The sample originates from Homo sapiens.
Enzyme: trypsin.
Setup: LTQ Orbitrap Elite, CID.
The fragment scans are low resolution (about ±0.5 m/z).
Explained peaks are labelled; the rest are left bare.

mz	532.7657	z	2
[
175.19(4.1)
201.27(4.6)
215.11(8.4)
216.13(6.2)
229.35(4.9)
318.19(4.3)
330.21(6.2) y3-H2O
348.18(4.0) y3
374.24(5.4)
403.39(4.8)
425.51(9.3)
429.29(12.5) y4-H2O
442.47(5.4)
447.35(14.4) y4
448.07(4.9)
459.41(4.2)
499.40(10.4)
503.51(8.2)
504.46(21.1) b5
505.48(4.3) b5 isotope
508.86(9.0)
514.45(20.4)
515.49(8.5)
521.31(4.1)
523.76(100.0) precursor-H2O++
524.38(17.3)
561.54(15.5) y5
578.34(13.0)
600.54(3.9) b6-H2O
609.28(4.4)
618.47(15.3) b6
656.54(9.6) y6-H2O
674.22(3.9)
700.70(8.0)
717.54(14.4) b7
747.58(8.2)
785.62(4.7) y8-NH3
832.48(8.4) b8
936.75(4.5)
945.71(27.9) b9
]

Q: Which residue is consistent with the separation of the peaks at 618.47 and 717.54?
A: The distance between the peaks is 99.07, which fits the residue mass of valine (V), 99.07.

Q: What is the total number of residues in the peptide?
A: 10 residues.

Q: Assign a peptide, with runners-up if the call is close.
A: FDGALNVDLT, high, 99%

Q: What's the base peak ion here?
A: mz=523.76; ion=precursor-H2O++; description=the whole peptide after loss of water

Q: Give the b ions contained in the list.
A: b5, b6, b7, b8 and b9.

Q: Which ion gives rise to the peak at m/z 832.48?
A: The m/z 832.48 peak is b8, meaning the first 8 residues (FDGALNVD), charge 1+.